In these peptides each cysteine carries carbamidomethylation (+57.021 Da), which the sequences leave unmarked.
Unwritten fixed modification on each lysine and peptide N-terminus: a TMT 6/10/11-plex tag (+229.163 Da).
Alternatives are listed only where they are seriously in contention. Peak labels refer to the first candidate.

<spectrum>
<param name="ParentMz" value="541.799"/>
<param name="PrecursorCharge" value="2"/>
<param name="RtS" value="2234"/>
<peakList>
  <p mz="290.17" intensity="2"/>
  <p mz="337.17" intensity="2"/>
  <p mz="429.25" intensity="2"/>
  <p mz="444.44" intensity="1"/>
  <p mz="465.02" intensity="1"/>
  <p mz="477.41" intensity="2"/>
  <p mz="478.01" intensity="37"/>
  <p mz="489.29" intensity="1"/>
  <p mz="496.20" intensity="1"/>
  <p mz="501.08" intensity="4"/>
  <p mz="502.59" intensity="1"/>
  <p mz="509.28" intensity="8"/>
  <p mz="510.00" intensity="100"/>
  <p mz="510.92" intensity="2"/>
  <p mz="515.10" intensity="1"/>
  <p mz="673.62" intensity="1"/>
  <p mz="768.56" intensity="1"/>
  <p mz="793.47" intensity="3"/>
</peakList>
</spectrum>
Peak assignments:
- 509.28: y4-NH3
Peptide candidates:
1. TLIM(+15.99)M(+15.99)GR (confidence 0.60)

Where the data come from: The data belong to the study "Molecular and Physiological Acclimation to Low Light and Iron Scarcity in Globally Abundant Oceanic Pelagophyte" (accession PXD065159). The biological material was derived from Pelagomonas calceolata. Sample conditions: strain: CCMP1756; material: cells; medium: Aquil synthetic seawater; mixed conditions: iron replete, deplete and resupply at high and low light, day and night, plus pooled reference; fraction: 3. Digest: trypsin. Instrument = LTQ Orbitrap Velos; fragmentation = CID. MS2 resolution: low (0.5 m/z tolerance).